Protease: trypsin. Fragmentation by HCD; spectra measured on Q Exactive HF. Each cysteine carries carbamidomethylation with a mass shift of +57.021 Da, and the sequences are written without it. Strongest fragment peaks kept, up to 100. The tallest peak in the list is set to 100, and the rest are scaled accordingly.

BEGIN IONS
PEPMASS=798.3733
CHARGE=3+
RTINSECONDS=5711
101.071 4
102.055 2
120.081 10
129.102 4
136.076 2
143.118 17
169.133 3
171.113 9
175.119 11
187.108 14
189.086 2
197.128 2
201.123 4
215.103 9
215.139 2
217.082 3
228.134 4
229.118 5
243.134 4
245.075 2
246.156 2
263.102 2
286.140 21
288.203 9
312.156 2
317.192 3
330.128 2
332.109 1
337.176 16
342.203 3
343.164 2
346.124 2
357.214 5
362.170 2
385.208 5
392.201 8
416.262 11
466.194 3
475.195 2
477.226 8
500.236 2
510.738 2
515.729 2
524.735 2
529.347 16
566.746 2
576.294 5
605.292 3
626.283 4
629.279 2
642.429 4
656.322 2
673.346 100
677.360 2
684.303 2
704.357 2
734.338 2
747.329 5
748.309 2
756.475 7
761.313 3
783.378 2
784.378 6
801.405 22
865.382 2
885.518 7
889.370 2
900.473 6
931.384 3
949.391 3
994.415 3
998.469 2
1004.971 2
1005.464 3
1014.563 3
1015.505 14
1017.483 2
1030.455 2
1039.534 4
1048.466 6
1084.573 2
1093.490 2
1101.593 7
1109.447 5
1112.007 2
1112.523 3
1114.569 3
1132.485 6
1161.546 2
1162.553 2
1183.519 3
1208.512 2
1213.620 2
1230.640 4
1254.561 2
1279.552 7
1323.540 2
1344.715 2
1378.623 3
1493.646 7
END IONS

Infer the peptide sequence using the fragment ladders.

The precursor sits at m/z 798.3733 with charge 3+, so the neutral mass is 2392.098 Da.

y ions, from the C-terminus, starting at water plus a proton (19.018):
y1 175.119: +156.101 = R
y2 246.156: +71.037 = A
y3 317.192: +71.036 = A
y4 477.226: +160.034 = C(+57.02)
y5 576.294: +99.068 = V
y6 673.346: +97.052 = P
y7 801.405: +128.059 = Q
y8 900.473: +99.068 = V
y9 1015.505: +115.032 = D
y10 1114.569: +99.064 = V
Difference between MH+ and the last y ion: 1278.54 = an unread stretch

b ladder, read from the N-terminal end, beginning with a proton (1.007):
b2 171.113: +170.106 = tentatively A + V, or G + L/I, order unknown
b3 286.140: +115.027 = D
b4 385.208: +99.068 = V
b5 500.236: +115.028 = D
b6 629.279: +129.043 = E
b8 889.370: +260.091 = tentatively E + M, order unknown
b10 1132.485: +243.115 = tentatively D + K, or G + W, or R + S, order unknown
b11 1279.552: +147.067 = F
b12 1378.623: +99.071 = V
b13 1493.646: +115.023 = D

Sequence with mass gaps: <170.106>DVDE<260.091><243.115>FVDVQPVCAAR.

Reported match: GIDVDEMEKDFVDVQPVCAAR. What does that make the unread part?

170.106: GI, 170.106 by calculation
260.091: ME, 260.083 by calculation
243.115: KD, 243.122 by calculation
The peptide's calculated mass is 2392.104 Da.

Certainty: 0.99
Identified fragments:
* 101.07 = immonium Q
* 102.06 = immonium E
* 120.08 = immonium F
* 143.12 = a2
* 169.13 = int(PV-CO)
* 171.11 = b2
* 175.12 = y1
* 187.11 = int(DV-CO)
* 197.13 = int(PV)
* 215.10 = int(DV)
* 217.08 = int(DE-CO)
* 228.13 = int(VQ)
* 245.08 = int(DE)
* 246.16 = y2
* 263.10 = int(DF)
* 286.14 = b3
* 317.19 = y3
* 330.13 = int(DVD)
* 337.18 = y6++
* 343.16 = int(DVQ)
* 357.21 = a4
* 362.17 = int(DFV)
* 385.21 = b4
* 477.23 = y4
* 500.24 = b5
* 566.75 = b10++
* 576.29 = y5
* 629.28 = b6
* 656.32 = y6-NH3
* 673.35 = y6
* 747.33 = b13++
* 784.38 = y7-NH3
* 801.41 = y7
* 889.37 = b8
* 900.47 = y8
* 998.47 = y9-NH3
* 1015.51 = y9
* 1030.46 = b18-NH3++
* 1112.01 = y19++
* 1114.57 = y10
* 1132.49 = b10
* 1279.55 = b11
* 1378.62 = b12
* 1493.65 = b13
Likely co-fragmented peptide: LDCKDETSVLESEENILQLR [z=3] - b2 229.12, y2 288.20, y3 416.26, y4 529.35, y5 642.43, y6 756.48, b6 761.31, y7 885.52, b8 949.39, y8 1014.56, b9 1048.47, y9 1101.59, b10 1161.55, y10 1230.64